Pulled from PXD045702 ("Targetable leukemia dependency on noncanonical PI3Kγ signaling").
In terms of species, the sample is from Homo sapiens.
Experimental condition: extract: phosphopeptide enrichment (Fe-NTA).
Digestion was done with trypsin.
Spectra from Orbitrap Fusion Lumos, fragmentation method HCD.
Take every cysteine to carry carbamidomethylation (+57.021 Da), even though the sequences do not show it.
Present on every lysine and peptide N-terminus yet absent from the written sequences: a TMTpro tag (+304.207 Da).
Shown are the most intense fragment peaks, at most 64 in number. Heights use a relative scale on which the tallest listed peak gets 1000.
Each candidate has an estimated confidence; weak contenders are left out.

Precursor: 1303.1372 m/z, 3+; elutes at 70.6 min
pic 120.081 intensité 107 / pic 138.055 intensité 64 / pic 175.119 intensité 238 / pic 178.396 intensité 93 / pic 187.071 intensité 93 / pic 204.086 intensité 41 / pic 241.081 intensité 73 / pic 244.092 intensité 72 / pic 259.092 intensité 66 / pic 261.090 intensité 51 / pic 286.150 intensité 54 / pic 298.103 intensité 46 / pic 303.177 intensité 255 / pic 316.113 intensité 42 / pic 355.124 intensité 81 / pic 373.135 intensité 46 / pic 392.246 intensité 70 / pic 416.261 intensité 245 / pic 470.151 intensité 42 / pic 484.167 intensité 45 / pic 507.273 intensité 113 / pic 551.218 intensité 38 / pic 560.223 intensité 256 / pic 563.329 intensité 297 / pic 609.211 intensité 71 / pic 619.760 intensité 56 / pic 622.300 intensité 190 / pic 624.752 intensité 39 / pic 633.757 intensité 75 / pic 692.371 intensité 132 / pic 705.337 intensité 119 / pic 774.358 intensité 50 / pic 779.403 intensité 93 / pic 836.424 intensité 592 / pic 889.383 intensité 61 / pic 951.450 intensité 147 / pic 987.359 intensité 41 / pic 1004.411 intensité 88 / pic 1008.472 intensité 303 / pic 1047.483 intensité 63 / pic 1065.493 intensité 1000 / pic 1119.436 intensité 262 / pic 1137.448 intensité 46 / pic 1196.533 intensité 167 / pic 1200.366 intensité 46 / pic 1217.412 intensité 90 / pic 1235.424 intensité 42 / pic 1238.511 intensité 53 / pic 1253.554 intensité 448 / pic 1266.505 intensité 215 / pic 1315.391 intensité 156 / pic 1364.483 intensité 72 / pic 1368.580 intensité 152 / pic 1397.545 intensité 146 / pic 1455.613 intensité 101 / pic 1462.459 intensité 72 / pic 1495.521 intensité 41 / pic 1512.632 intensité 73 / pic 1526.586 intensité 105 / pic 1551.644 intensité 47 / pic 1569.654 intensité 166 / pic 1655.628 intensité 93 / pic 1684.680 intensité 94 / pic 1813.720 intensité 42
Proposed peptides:
1) SDDT(ph)S(ph)DDDFMEEGGEEDGGSDGMGGDGSEFLQR | 99%
PTMs: phosphorylation on T4 and phosphorylation on S5
Elemental formula: C142[13C]7H222N38[15N]2O75P2S2
Calculated mass: 3906.3879 Da
Cleavages seen: 24 of 32
Protein match: Protein HEXIM1 (HEXIM1, O94992)
Protein positions: 233-265
Observed mass: 3906.390 Da
Stretches of unproven order: T4-D7, M10-E15
Fragment annotation:
120.081,immonium F
175.119,y(1)
187.071,EG internal
241.081,EE-H2O internal
244.092,EGG internal
259.092,EE internal
261.090,ME internal
286.150,y(2)-NH3
298.103,EEG-H2O internal
303.177,y(2)
316.113,EEG internal
373.135,EEGG internal
392.246,b(1)
416.261,y(3)
507.273,b(2)
563.329,y(4)
622.300,b(3)
692.371,y(5)
705.337,b(4)-H3PO4
779.403,y(6)
836.424,y(7)
951.450,y(8)
987.359,b(6)-H3PO4
1008.472,y(9)
1047.483,y(10)-H2O
1065.493,y(10)
1196.533,y(11)
1200.366,b(7)
1217.412,b(8)-H3PO4
1253.554,y(12)
1315.391,b(8)
1364.483,b(9)-H3PO4
1368.580,y(13)
1455.613,y(14)
1462.459,b(9)
1495.521,b(10)-H3PO4
1512.632,y(15)
1551.644,y(16)-H2O
1569.654,y(16)
1684.680,y(17)
1813.720,y(18)